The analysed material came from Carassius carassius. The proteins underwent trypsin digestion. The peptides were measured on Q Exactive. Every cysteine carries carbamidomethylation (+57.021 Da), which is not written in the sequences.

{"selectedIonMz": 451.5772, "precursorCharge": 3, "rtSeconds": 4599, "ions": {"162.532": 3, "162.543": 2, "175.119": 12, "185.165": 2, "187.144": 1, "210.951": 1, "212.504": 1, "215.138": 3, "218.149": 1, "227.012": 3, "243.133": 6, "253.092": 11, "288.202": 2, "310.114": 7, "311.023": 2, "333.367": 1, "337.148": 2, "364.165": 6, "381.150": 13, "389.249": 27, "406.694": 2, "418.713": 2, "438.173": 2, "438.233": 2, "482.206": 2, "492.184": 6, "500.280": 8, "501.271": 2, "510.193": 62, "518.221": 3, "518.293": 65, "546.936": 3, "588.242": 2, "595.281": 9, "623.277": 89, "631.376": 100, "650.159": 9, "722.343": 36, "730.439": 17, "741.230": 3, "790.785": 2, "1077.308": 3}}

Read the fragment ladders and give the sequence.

The precursor is at m/z 451.5772, its charge is 3+, and its neutral mass is 1351.710 Da.

Beginning at water plus a proton (19.018), read the y ions from the C-terminus:
y1 175.119: +156.101 = R
y2 288.202: +113.083 = L/I
y3 389.249: +101.047 = T
y4 518.293: +129.044 = E
y5 631.376: +113.083 = L/I
y6 730.439: +99.063 = V
What remains between the final y ion and the whole peptide (MH+)? 622.28 = an open gap

b ions read from the N-terminal end; the starting point is a proton (1.007):
b2 253.092: +252.085 = a gap (could be D + H, in either order)
b3 310.114: +57.022 = G
b4 381.150: +71.036 = A
b5 510.193: +129.043 = E
b6 623.277: +113.084 = L/I
b7 722.343: +99.066 = V

That gives [gap 252.085]GAELVLETLR; these steps do not settle the rest. Each L may be isoleucine.

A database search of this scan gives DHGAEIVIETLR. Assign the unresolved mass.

- DH: calculated 252.086, observed 252.085
The peptide's calculated mass is 1351.710 Da.

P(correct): 0.99
Interpreted peaks:
  175.119 y(1)
  187.144 int TL-CO
  215.138 int TL
  243.133 int EI
  253.092 b(2)
  288.202 y(2)
  310.114 b(3)
  381.150 b(4)
  389.249 y(3)
  492.184 b(5)-H2O
  500.280 y(4)-H2O
  510.193 b(5)
  518.293 y(4)
  595.281 a(6)
  623.277 b(6)
  631.376 y(5)
  722.343 b(7)
  730.439 y(6)